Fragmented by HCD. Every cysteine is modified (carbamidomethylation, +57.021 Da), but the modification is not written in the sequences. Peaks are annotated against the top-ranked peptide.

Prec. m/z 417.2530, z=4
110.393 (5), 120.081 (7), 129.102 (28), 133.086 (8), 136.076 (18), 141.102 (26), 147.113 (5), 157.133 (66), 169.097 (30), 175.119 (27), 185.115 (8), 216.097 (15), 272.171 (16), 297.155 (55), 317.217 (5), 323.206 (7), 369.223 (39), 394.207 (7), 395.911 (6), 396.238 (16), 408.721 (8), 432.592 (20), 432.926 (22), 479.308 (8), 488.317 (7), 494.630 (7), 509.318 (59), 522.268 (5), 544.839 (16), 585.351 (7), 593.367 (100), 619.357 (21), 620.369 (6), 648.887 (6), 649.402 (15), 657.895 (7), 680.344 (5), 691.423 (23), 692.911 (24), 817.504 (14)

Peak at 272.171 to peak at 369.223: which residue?
Gap of 97.052 observed, consistent with residue mass 97.053 for proline (P).

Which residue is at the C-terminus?
Arginine, written R.

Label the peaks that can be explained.
y1 = 175.119; y2 = 272.171; y3 = 369.223; y3²⁺ = 185.115; y6 = 691.423; y9²⁺ = 509.318; y10²⁺ = 544.839; y11²⁺ = 593.367; y11³⁺ = 395.911; y13²⁺ = 692.911; y14³⁺ = 494.630; y4-H2O = 479.308; a2 = 157.133; int(PA-CO) = 141.102; int(PA) = 169.097; int(PAQ) = 297.155; int(PPK) = 323.206; int(PAQP) = 394.207; int(PAQPAG) = 522.268

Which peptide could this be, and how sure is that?
ALPAQPAGLRPPKPPR (secure, 99%)